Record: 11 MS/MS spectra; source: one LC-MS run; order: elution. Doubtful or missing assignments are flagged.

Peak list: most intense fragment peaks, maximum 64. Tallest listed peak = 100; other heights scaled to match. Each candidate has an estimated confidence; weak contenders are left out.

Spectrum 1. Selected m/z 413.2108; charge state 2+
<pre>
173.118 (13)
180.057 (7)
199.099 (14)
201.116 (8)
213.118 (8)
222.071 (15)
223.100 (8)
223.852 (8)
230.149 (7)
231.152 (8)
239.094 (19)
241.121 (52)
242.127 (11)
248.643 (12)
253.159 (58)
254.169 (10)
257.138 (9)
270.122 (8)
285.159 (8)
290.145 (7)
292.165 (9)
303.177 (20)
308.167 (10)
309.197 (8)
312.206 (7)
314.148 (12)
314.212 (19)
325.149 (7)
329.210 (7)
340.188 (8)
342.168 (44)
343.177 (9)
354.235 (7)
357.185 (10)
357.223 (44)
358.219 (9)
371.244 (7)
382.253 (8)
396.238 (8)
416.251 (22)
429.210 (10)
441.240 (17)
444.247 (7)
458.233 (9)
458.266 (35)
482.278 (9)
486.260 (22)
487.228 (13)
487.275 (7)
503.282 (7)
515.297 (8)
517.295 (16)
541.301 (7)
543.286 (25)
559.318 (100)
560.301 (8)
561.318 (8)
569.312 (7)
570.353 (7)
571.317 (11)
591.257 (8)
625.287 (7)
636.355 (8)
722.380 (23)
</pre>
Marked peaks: 285.16 (b5-H2O++); 357.22 (b3); 486.26 (b4); 569.31 (b5-H2O); 625.29 (y5)
What it could be:
  SLRETYG, probability 30%
Neutral mass: 824.407 Da

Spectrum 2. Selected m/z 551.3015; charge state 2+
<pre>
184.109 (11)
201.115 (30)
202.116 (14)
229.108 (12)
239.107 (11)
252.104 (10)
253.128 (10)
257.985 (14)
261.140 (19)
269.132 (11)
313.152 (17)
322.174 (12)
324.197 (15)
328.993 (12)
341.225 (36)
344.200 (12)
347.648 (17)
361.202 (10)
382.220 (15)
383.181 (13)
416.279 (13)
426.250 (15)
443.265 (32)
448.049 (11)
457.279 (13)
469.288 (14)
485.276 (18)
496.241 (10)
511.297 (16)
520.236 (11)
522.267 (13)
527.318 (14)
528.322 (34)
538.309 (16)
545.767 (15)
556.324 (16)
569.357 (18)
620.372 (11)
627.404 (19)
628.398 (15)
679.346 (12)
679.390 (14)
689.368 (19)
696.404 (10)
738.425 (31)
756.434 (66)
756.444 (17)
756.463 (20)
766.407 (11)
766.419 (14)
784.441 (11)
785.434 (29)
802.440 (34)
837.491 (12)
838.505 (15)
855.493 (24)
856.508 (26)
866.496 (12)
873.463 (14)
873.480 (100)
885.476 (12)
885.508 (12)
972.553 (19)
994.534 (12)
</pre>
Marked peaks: 679.39 (b6-H2O); 689.37 (y6); 756.44 (a7); 766.42 (b7-H2O); 784.44 (b7); 785.43 (y7-NH3); 802.44 (y7); 873.48 (y8); 972.55 (y9); 994.53 (b9-H2O)
What it could be:
  EVALRQSVEA, probability 99%
Formula: C46H80N14O17; Monoisotopic mass: 1100.5826 Da; Neutral mass: 1100.588 Da; Termini: one end was not made by the enzyme

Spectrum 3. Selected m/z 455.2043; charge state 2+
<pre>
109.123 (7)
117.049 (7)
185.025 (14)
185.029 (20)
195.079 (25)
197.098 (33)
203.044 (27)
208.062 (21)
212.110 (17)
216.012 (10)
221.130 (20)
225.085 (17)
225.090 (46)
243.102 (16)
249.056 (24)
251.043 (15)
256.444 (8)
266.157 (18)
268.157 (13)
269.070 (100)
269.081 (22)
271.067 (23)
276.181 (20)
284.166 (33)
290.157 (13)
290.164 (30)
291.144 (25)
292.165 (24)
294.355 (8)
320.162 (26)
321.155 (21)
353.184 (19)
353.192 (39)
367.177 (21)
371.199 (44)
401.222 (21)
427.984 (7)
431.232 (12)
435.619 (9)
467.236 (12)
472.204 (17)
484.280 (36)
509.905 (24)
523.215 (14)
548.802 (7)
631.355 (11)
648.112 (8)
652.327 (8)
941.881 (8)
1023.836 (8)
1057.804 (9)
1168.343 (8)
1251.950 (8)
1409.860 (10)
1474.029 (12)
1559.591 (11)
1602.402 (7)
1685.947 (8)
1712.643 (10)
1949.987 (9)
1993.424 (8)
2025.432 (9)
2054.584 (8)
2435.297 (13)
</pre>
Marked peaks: 284.17 (y2); 353.19 (y3-H2O); 371.20 (y3); 484.28 (y4); 631.36 (y5)
What it could be:
  EC[+45.9877]FLSHK, probability 55%
Neutral mass: 908.394 Da

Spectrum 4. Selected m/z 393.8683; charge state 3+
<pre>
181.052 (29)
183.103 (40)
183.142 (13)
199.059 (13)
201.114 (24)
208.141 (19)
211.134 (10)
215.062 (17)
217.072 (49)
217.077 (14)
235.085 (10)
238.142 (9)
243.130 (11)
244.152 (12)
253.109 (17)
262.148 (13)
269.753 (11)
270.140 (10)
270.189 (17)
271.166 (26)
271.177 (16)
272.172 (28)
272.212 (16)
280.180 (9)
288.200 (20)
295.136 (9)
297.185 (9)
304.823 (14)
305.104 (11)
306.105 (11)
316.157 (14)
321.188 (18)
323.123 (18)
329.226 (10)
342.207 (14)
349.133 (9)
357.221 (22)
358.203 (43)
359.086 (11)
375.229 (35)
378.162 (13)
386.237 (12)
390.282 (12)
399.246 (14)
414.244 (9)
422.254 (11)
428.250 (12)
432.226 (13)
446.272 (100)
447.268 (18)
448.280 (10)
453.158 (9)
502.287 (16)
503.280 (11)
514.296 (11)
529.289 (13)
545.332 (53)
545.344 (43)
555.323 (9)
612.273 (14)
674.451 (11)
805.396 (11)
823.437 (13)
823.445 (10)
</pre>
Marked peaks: 271.18 (y2-NH3); 288.20 (y2); 357.22 (y3-H2O); 358.20 (y3-NH3); 375.23 (y3); 386.24 (internal KVAS); 446.27 (y4); 545.34 (y5); 805.40 (y7-NH3)
What it could be:
  DELC[+45.9877]KVASLR, probability 80%
Neutral mass: 1178.583 Da

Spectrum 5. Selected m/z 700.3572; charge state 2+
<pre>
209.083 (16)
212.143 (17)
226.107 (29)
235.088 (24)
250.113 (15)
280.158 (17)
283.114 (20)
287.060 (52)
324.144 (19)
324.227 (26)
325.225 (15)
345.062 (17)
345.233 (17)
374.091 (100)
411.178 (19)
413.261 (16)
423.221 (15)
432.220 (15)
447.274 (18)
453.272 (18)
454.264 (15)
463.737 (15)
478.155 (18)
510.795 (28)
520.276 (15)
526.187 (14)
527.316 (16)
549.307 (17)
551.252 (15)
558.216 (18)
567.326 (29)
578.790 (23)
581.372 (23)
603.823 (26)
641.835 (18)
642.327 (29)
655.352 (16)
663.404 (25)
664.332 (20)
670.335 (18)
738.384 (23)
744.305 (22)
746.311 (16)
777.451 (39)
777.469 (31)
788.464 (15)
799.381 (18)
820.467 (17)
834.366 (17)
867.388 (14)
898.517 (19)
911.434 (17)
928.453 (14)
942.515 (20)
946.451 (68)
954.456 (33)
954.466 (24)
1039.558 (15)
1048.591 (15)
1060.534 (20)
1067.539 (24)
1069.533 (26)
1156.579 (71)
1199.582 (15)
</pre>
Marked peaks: no assignments
What it could be: no reliable match
Neutral mass: 1398.700 Da

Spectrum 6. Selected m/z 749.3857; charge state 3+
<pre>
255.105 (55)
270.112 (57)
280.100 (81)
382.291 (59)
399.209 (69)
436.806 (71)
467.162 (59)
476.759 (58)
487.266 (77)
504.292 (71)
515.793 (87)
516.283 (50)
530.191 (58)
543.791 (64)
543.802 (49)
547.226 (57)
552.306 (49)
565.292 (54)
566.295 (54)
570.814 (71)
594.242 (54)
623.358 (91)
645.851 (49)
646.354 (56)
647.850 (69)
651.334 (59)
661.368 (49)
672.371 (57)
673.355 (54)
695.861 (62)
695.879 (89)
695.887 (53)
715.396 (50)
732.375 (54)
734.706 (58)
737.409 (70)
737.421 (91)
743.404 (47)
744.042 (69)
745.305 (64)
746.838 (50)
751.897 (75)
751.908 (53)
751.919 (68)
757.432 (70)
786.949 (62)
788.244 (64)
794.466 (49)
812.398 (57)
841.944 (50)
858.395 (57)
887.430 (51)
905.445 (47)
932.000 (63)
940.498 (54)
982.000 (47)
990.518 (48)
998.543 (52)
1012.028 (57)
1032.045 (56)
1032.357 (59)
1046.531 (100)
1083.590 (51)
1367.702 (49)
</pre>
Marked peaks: 255.11 (b2-NH3); 515.79 (b9++); 530.19 (y4-NH3); 547.23 (y4); 841.94 (b15-NH3++); 858.40 (y7); 932.00 (b16++)
What it could be:
  DRVITTSTRTWALPTYNNH, probability 30%
Neutral mass: 2245.135 Da

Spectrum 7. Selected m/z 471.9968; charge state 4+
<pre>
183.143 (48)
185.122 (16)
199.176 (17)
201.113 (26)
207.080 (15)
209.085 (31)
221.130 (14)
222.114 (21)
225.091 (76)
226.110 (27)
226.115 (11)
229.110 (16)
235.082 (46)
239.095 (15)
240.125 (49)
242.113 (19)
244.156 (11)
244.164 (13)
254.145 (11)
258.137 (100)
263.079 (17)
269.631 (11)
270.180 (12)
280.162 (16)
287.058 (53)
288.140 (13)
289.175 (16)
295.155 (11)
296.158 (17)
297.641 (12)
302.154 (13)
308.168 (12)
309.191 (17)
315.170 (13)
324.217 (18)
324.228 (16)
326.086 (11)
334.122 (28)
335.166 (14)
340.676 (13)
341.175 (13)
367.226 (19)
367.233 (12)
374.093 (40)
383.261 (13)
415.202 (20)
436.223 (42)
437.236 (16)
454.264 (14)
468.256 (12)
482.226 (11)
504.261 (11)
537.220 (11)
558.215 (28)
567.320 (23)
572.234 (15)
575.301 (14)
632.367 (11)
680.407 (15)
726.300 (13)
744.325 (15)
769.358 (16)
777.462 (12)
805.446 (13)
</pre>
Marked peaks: no assignments
What it could be: no reliable match
Neutral mass: 1883.958 Da

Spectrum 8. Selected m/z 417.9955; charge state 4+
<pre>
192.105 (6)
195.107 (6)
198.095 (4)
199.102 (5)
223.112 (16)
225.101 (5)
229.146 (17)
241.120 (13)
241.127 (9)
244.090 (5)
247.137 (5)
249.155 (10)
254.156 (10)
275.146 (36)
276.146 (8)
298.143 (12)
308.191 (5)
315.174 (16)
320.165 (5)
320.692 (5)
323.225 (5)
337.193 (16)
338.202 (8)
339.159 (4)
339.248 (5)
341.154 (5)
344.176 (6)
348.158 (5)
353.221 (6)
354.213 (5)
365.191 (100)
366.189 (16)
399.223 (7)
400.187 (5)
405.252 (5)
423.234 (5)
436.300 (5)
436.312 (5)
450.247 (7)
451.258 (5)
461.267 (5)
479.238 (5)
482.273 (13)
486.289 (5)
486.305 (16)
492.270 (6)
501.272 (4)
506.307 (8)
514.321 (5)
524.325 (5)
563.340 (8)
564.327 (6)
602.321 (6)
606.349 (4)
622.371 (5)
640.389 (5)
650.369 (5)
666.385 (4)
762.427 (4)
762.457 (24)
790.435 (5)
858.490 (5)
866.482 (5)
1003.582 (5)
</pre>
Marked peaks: 192.11 (b3++); 365.19 (b3-H2O); 451.26 (y7-NH3++); 486.31 (y4); 622.37 (a6); 650.37 (b6); 762.46 (y6)
What it could be:
  EPRPIGTRYLTRPL, probability 60%
Neutral mass: 1667.953 Da

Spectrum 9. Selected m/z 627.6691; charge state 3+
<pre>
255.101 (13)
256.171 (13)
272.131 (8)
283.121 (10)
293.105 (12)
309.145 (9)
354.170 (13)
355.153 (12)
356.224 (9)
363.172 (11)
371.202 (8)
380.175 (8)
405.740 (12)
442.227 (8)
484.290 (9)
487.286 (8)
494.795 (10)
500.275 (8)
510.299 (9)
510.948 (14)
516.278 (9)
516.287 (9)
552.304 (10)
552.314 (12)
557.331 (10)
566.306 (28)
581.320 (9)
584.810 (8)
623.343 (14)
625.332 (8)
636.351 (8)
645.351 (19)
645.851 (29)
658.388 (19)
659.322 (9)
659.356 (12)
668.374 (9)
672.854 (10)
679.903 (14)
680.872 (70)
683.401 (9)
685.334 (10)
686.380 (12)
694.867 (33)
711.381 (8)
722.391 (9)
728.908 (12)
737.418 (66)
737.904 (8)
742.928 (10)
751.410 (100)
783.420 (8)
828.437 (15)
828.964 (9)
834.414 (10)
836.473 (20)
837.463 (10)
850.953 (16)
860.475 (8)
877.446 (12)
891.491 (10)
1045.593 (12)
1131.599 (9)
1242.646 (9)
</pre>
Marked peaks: 272.13 (b2); 354.17 (b3-NH3); 371.20 (b3); 380.18 (y3); 484.29 (b4); 566.31 (b10++); 658.39 (a6); 659.36 (b11++); 668.37 (b6-H2O); 686.38 (b6); 694.87 (b12++); 751.41 (b13++); 1131.60 (b10)
What it could be:
  DRVITTSTRTWALPTY, probability 99%
Formula: C84H133N23O26; Monoisotopic mass: 1879.9792 Da; Neutral mass: 1879.985 Da; Termini: one end was not made by the enzyme

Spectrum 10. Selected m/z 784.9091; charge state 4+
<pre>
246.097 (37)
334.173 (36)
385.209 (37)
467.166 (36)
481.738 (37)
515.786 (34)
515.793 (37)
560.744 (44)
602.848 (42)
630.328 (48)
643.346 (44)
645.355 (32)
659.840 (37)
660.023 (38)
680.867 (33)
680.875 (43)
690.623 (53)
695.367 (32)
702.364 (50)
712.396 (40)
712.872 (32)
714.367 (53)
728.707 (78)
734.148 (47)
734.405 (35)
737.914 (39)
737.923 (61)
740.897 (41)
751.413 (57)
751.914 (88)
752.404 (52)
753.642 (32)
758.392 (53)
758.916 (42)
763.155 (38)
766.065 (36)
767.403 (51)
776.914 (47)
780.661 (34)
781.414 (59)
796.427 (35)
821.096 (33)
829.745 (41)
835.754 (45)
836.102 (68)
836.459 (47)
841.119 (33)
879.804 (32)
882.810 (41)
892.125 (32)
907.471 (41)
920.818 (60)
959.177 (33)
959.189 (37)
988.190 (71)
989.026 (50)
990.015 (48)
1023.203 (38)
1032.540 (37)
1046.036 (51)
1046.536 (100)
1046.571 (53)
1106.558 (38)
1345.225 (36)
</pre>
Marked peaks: 515.79 (b9++); 751.41 (b13++); 751.91 (b13++ M+1); 780.66 (prec-NH3++++); 796.43 (y7); 920.82 (b23+++); 989.03 (b17++); 1046.04 (b18++); 1046.54 (b18++ M+1); 1046.57 (y9)
What it could be:
  DRVITTSTRTWALPTYNNHLYKQISSA, probability 60%
Neutral mass: 3135.607 Da

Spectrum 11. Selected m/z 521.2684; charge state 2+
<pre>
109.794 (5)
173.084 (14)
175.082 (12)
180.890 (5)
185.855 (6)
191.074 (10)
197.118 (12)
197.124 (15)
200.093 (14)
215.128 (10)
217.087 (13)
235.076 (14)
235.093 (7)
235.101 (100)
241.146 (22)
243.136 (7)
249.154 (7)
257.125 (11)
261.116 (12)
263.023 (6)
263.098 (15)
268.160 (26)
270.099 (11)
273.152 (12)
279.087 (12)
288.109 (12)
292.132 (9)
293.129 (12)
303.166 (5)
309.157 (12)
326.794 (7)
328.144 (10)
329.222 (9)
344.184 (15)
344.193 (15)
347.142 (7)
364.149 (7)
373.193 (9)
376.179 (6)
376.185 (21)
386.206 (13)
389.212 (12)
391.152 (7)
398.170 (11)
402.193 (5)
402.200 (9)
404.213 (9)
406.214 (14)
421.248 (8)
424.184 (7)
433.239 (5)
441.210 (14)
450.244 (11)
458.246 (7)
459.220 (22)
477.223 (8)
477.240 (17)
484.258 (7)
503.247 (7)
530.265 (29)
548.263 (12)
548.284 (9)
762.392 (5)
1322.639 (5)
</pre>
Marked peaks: 263.10 (b2); 364.15 (y3-NH3); 376.19 (b3); 459.22 (b4-H2O); 477.24 (b4); 530.27 (b5-H2O); 548.26 (b5); 762.39 (y7-NH3)
What it could be:
  DFLTALYQA, probability 90%
Formula: C49H72N10O15; Monoisotopic mass: 1040.5179 Da; Neutral mass: 1040.522 Da; Termini: one end was not made by the enzyme

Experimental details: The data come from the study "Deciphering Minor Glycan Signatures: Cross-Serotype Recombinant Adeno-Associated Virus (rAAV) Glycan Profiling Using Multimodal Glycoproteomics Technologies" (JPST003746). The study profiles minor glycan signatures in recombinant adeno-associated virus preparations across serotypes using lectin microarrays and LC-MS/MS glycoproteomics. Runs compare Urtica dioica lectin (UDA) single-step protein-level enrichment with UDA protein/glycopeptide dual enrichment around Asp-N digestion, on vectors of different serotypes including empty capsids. Sample details: organism: adeno-associated virus (recombinant vector); material: purified recombinant AAV vector preparation. enzyme=Asp-N. The measurements were made on timsTOF fleX MALDI-2.